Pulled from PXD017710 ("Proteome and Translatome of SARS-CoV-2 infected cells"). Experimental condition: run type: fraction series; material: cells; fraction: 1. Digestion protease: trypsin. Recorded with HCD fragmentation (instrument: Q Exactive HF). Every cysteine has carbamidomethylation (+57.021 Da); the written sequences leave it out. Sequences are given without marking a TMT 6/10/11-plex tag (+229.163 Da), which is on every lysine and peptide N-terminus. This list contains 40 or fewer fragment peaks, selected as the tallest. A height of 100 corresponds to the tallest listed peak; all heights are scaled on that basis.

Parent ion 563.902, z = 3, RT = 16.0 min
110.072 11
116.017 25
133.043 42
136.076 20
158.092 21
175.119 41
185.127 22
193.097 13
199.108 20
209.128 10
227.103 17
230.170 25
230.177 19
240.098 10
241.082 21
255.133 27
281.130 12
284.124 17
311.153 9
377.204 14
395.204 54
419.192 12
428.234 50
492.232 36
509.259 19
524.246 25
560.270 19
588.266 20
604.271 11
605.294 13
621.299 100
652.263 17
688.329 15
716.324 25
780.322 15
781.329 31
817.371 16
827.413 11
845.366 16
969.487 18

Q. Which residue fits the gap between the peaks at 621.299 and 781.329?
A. The observed gap, 160.030, agrees with the residue mass of cysteine (C) with carbamidomethylation, 160.031.

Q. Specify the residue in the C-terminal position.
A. The residue is arginine (R).

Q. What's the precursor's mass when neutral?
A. That works out to 1688.684 Da: (m/z − 1.00728) × 3.

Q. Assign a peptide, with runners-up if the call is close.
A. {"M(+15.99)DCQECPEGYR": "near certain"}

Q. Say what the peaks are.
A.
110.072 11 ?
116.017 25 ?
133.043 42 C(cam) immonium
136.076 20 Y immonium
158.092 21 y1-NH3
175.119 41 y1
185.127 22 ?
193.097 13 ?
199.108 20 int PE-CO
209.128 10 ?
227.103 17 int PE
230.170 25 tag ion
230.177 19 ?
240.098 10 ?
241.082 21 ?
255.133 27 ?
281.130 12 ?
284.124 17 int PEG
311.153 9 y5^2+
377.204 14 b1
395.204 54 y3
419.192 12 ?
428.234 50 b2-CH4SO
492.232 36 b2
509.259 19 ?
524.246 25 y4
560.270 19 ?
588.266 20 b3-CH4SO
604.271 11 y5-NH3
605.294 13 ?
621.299 100 y5
652.263 17 b3
688.329 15 ?
716.324 25 b4-CH4SO
780.322 15 b4
781.329 31 y6
817.371 16 ?
827.413 11 ?
845.366 16 b5-CH4SO
969.487 18 ?

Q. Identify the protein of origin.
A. Filamin-A (FLNA, P21333), residues 2474 to 2484.

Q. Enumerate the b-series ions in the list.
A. b1, b2, b3 and b4.

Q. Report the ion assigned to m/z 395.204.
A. The annotation at m/z 395.204 is y3, which stands for the last 3 residues (GYR), charge 1+.

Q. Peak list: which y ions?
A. y1, y3, y4, y5 and y6.